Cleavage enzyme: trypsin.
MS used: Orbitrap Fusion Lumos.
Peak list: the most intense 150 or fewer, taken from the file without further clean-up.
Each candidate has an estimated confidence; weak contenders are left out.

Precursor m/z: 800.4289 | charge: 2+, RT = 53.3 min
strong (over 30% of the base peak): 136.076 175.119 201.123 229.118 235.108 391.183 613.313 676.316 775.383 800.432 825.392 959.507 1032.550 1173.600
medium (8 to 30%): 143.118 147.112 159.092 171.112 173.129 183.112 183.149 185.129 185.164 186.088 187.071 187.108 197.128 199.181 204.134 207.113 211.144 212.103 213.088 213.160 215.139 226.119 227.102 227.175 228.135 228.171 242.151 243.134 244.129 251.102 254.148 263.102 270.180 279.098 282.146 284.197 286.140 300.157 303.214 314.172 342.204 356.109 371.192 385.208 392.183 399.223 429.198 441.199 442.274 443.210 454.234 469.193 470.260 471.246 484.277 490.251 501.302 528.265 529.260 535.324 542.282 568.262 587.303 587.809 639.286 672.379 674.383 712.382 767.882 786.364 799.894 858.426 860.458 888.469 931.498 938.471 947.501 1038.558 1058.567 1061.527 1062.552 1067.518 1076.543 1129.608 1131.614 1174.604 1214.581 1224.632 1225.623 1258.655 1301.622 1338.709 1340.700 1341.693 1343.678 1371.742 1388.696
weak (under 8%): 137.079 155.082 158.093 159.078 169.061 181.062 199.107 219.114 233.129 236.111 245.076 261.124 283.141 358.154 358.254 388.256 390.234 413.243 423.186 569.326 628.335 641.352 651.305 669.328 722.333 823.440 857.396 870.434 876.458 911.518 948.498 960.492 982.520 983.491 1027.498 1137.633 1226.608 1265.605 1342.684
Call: VEIEAVAIVGEVKDE
Match confidence: very strong, 99%
Other candidates: n/a
Modified residues: none | Theoretical neutral mass: 1598.8403 Da | Error: +1.8 ppm | Matched intensity: 30% | Backbone bonds with an ion: 10 of 14 | Neutral mass: 1598.843 Da | Order not shown by the fragments: V1-E2, G10-E11, K13-E15
Annotated peaks: 229.118 -> b2; 800.432 -> precursor++; 201.123 -> a2; 391.183 -> y3; 959.507 -> y9; 775.383 -> y7; 676.316 -> y6; 1058.567 -> y10; 1258.655 -> y12; 1129.608 -> y11; 490.251 -> y4; 542.282 -> b5; 888.469 -> y8; 286.140 -> internal VGE; 314.172 -> internal IEA; 392.183 -> y3 isotope; 712.382 -> b7; 385.208 -> internal VGEV; 342.204 -> b3; 1371.742 -> y13; 242.151 -> internal AVA; 300.157 -> internal EAV; 471.246 -> b4; 284.197 -> internal VAI; 371.192 -> internal EAVA; 270.180 -> internal IVG; 399.223 -> internal IVGE; 282.146 -> internal EAV-H2O; 413.243 -> internal IEAV; 245.076 -> y2-H2O; 641.352 -> b6